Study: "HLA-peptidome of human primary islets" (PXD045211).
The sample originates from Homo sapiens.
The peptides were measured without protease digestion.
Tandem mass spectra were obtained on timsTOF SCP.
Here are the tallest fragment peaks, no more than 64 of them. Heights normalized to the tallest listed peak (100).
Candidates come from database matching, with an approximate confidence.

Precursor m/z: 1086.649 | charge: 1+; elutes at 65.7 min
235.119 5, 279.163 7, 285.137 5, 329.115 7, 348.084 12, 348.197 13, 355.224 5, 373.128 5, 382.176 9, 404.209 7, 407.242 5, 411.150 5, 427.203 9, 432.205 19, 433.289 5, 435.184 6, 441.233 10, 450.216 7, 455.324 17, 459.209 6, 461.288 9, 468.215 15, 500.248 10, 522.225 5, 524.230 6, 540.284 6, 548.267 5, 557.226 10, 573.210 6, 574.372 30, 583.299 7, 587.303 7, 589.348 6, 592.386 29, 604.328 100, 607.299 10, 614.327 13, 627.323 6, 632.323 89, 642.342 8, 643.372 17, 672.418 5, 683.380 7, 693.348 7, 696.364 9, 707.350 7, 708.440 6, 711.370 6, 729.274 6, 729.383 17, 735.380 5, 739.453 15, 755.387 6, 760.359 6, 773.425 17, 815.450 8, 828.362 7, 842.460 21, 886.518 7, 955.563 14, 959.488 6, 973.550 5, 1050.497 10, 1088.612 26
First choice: TVFFHPLLI
Estimated probability: 99%
Next best: nothing close
Cleavages seen: 7 of 8 | Species: Homo sapiens | Measured neutral mass: 1085.642 Da | Order not fixed by the main ion series: T1-V2
Peak annotations:
235.119 5 ?, 279.163 7 ?, 285.137 5 ?, 329.115 7 ?, 348.084 12 ?, 348.197 13 b3, 355.224 5 ?, 373.128 5 ?, 382.176 9 ?, 404.209 7 ?, 407.242 5 ?, 411.150 5 ?, 427.203 9 ?, 432.205 19 FFH internal, 433.289 5 ?, 435.184 6 ?, 441.233 10 ?, 450.216 7 ?, 455.324 17 y4, 459.209 6 ?, 461.288 9 HPLL internal, 468.215 15 ?, 500.248 10 ?, 522.225 5 ?, 524.230 6 ?, 540.284 6 ?, 548.267 5 ?, 557.226 10 ?, 573.210 6 ?, 574.372 30 ?, 583.299 7 ?, 587.303 7 ?, 589.348 6 ?, 592.386 29 y5, 604.328 100 a5, 607.299 10 ?, 614.327 13 ?, 627.323 6 ?, 632.323 89 b5, 642.342 8 ?, 643.372 17 ?, 672.418 5 ?, 683.380 7 ?, 693.348 7 ?, 696.364 9 ?, 707.350 7 ?, 708.440 6 ?, 711.370 6 b6-H2O, 729.274 6 ?, 729.383 17 b6, 735.380 5 ?, 739.453 15 y6, 755.387 6 ?, 760.359 6 ?, 773.425 17 ?, 815.450 8 ?, 828.362 7 ?, 842.460 21 b7, 886.518 7 y7, 955.563 14 b8, 959.488 6 ?, 973.550 5 ?, 1050.497 10 ?, 1088.612 26 ?